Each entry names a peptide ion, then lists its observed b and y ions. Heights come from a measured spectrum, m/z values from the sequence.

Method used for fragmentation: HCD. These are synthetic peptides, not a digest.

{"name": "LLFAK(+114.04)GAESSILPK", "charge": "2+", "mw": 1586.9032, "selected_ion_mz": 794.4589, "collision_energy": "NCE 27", "mz": [147.113,227.175,244.166,357.250,374.244,445.281,470.334,557.366,572.322,607.841,644.398,672.880,681.375,687.419,737.917,744.440,773.440,815.477,844.477,901.499,944.520,1031.552,1118.584,1143.637,1214.674,1231.668,1344.752,1361.742], "intensity": [50,310,879,220,230,100,20,50,240,280,120,20,999,360,200,50,120,70,130,989,60,40,160,310,290,120,340,170], "ann": ["y1","b2","y2","y3","b3","b4","y4","y5","y10^2","y11^2","y6","b12^2","y12^2","b5","y13^2","b6","y7","b7","y8","y9","b8","b9","b10","y10","y11","b11","b12","y12"]}

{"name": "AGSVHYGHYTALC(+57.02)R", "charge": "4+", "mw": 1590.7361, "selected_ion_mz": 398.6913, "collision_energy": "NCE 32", "mz": [129.066,175.119,335.150,405.188,426.533,448.234,452.225,459.556,460.724,473.215,489.235,507.574,519.271,537.244,570.766,620.318,639.296,688.830,783.382,809.369,920.441,977.462,1140.526], "intensity": [71,184,194,92,122,316,41,20,143,92,71,41,764,31,143,999,214,20,469,20,41,173,71], "ann": ["b2","y1","y2","b8^2","y10^3","y3","b5","y11^3","y7^2","b13^3","y8^2","y13^3","y4","b10^2","y9^2","y5","y10^2","y11^2","y6","b8","y7","y8","y9"]}

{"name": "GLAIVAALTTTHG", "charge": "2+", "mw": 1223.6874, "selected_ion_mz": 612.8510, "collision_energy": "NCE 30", "mz": [171.113,213.098,242.150,314.146,355.234,415.194,435.738,454.302,516.241,525.340,596.377,629.325,700.362,771.400,870.468,983.552,1054.589], "intensity": [300,250,999,150,330,150,10,90,270,50,60,240,360,739,719,130,70], "ann": ["b2","y2","b3","y3","b4","y4","y9^2","b5","y5","b6","b7","y6","y7","y8","y9","y10","y11"]}

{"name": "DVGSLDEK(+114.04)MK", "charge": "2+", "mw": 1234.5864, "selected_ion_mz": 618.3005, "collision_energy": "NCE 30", "mz": [147.113,215.103,272.124,278.153,359.156,439.226,482.742,511.253,520.291,649.334,764.361,877.445,958.448,964.477,1021.498], "intensity": [60,370,150,70,70,70,30,200,100,150,450,300,30,180,999], "ann": ["y1","b2","b3","y2","b4","y6^2","y7^2","y8^2","y3","y4","y5","y6","b8","y7","y8"]}

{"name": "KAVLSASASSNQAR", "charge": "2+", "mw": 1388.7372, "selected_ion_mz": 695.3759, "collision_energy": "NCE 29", "mz": [175.119,200.139,299.208,412.292,499.324,570.361,575.290,657.393,662.322,728.430,733.359,815.462,820.391,891.428,978.460,1091.544,1190.612,1261.650], "intensity": [70,90,250,330,120,130,70,70,210,70,230,30,500,480,999,609,270,240], "ann": ["y1","b2","b3","b4","b5","b6","y5","b7","y6","b8","y7","b9","y8","y9","y10","y11","y12","y13"]}

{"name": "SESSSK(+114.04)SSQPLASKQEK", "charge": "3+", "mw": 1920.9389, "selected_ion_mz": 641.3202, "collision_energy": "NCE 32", "mz": [147.113,217.082,304.114,404.214,450.761,532.309,558.306,601.822,619.341,690.378,722.891,766.407,803.462,807.348,809.923,853.439,894.380,900.515,1022.439,1115.605,1202.638], "intensity": [80,699,120,60,480,60,50,90,300,639,160,180,190,70,190,579,50,999,160,50,110], "ann": ["y1","b2","b3","y3","y8^2","y4","y10^2","y11^2","y5","y6","y12^2","y13^2","y7","b7","y14^2","y15^2","b8","y8","b9","y10","y11"]}

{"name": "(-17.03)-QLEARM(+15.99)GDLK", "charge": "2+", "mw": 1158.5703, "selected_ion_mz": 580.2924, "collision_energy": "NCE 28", "mz": [147.113,260.197,354.166,403.713,432.245,450.698,468.234,579.281,581.304,728.340,785.361,900.388,1013.472], "intensity": [290,999,20,80,20,20,10,10,40,10,10,869,180], "ann": ["y1","y2","b3","y7^2","y4","b8^2","y8^2","y5","b5","b6","b7","b8","b9"]}

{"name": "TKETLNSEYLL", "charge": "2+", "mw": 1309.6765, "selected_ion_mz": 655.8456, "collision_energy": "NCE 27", "mz": [132.102,230.150,245.186,344.187,359.193,408.249,452.225,460.240,533.756,537.292,573.324,590.298,624.324,687.367,738.367,774.399,851.451,903.442,1066.505,1179.589], "intensity": [240,70,390,10,40,40,100,50,150,10,90,60,20,80,20,50,20,470,999,300], "ann": ["y1","b2","y2","b6^2","b3","y3","b8^2","b4","b9^2","y4","b5","b10^2","y5","b6","y6","b7","y7","b8","b9","b10"]}